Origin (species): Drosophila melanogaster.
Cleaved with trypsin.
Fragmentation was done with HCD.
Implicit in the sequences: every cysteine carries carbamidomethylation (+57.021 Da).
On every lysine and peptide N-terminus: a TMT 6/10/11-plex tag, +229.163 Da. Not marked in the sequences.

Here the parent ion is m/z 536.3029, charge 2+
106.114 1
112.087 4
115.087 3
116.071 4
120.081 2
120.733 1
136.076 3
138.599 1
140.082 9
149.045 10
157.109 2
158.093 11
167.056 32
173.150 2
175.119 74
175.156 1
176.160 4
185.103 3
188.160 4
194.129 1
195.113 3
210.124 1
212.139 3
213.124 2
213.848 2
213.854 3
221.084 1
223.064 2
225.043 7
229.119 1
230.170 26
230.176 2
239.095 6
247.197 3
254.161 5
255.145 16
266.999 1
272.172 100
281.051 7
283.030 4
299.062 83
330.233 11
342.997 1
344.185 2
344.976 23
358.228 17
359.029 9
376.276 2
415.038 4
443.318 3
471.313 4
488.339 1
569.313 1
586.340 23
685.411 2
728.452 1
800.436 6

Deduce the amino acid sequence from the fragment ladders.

The uncharged mass of the precursor at m/z 536.3029 (2+) is 1070.591 Da.

b series, N-terminal residue first, counted from a proton (1.007):
b1 358.228: +357.221 = Q with the terminal +229.16
b2 471.313: +113.085 = L/I
b3 586.340: +115.027 = D
b4 685.411: +99.071 = V
b5 800.436: +115.025 = D
How far from the last b ion to MH+ minus water? 253.15 = maybe P + R; order not shown

The steps fix QLDVD[gap 253.15], where a mass stands for residues that they leave open. Any L could be I.

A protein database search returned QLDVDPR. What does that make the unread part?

The gap of 253.15 is PR, calculated 253.154.
Whole peptide: calculated 1070.592 Da, measured 1070.591.

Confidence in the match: 98%
What each peak is: 112.09 imm R-17 | 157.11 y1-18 | 158.09 y1-17 | 175.12 y1 | 229.12 int(LD) | 230.17 tag ion | 254.16 y2-18 | 255.15 y2-17 | 272.17 y2 | 330.23 a1 | 358.23 b1 | 443.32 a2 | 471.31 b2 | 569.31 b3-17 | 586.34 b3 | 685.41 b4 | 800.44 b5